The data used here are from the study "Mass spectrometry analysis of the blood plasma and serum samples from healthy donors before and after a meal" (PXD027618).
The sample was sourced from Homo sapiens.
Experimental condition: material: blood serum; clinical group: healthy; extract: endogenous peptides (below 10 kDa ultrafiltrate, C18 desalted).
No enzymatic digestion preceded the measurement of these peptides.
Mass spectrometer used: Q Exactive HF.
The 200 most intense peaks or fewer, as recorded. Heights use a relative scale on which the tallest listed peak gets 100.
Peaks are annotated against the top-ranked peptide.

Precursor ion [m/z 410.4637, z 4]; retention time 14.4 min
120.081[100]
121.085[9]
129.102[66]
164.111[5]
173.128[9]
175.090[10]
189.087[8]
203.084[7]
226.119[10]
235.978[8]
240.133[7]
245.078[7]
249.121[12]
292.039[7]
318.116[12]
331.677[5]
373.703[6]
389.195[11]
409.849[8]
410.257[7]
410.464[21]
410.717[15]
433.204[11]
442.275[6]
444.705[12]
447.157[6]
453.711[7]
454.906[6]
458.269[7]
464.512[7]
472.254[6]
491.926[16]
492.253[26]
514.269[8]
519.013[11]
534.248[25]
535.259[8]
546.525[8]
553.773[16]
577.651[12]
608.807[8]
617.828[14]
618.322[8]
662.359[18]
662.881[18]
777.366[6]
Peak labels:
y3: 433.204
y4: 534.248
y5: 662.359
y5++: 331.677
y6: 777.366
y6++: 389.195
y7++: 453.711
y9++: 553.773
y10++: 617.828
y11+++: 454.906
y7-H2O++: 444.705
y10-H2O++: 608.807
a2: 249.121
precursor++++: 410.464
int. ED: 245.078
imm F: 120.081
imm F M+1: 121.085
precursor++++ M+1: 410.717
y4 M+1: 535.259
y10++ M+1: 618.322
ID: FEKKSLEDKTERE (99%)
Modifications: none
Calculated mass: 1637.8261 Da
Precursor error: -0.2 ppm
Intensity explained: 51%
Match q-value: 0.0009
Protein match: Prothrombin (F2, P00734)
Residues: 342-354
Protein's organism: Homo sapiens
Neutral mass: 1637.826 Da
Residues whose order the peaks leave open: F1-E2, S5-L6, E11-E13